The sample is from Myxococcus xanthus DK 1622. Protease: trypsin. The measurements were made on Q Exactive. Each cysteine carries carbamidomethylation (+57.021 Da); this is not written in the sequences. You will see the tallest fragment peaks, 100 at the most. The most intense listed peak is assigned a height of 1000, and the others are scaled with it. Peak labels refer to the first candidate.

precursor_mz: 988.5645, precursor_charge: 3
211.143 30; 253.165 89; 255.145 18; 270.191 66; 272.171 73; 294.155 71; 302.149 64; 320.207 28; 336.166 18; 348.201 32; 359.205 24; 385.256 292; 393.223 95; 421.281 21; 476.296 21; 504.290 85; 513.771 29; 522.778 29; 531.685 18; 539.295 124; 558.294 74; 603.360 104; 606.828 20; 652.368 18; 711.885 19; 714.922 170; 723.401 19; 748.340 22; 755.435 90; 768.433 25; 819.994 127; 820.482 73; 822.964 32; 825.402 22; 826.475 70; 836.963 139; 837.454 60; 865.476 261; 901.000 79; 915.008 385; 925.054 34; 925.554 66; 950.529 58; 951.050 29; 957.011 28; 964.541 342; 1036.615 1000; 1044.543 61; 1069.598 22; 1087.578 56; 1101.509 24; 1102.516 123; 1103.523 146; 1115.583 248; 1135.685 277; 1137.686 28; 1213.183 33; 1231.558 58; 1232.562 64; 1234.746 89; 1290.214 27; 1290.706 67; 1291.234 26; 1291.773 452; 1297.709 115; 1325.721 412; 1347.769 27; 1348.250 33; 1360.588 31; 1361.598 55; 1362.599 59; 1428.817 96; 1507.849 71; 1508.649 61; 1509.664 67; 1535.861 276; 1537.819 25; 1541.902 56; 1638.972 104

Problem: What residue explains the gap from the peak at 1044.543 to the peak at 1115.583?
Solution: Measured gap 71.040 versus residue mass 71.037: a match to alanine (A).

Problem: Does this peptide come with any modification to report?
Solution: No reportable modification.

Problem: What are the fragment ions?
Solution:
272.171 → y2 +PR
385.256 → y3 +L
755.435 → y7
826.475 → y8 +A
1036.615 → y10 +PL
1135.685 → y11 +V
1234.746 → y12 +V
1291.773 → y13 +G
1428.817 → y14 +H
714.922 → y14(2+)
1541.902 → y15 +L
1638.972 → y16 +P
819.994 → y16(2+)
925.054 → y18(2+) +PL
1213.183 → y24(2+)
1347.769 → y27(2+) +PGD
270.191 → b2 +LR
539.295 → b5 +PGD
723.401 → b7 +AL
1044.543 → b10 +YSA
522.778 → b10(2+)
1115.583 → b11 +A
558.294 → b11(2+)
606.828 → b12(2+) +P
1325.721 → b13 +L
711.885 → b14(2+) +P
1535.861 → b15 +L
768.433 → b15(2+)
836.963 → b16(2+) +H
865.476 → b17(2+) +G
915.008 → b18(2+) +V
964.541 → b19(2+) +V
1069.598 → b21(2+) +PL
1290.214 → b26(2+)
255.145 → y2-NH3
1290.706 → y26-NH3(2+)
253.165 → b2-NH3
513.771 → b10-H2O(2+)
211.143 → int PL
294.155 → int HGV
348.201 → int PLH
393.223 → int HGVV
421.281 → int PLPL
504.290 → int PLHGV
603.360 → int PLHGVV
925.554 → y18(2+) 13C

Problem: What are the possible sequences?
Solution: LRPGDALYSAAPLPLHGVVPLAGVVDLPR (prob. 0.99)

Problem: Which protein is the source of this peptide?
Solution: BD-FAE-like domain-containing protein (MXAN_0913, Q1DDU9), residues 137 to 165.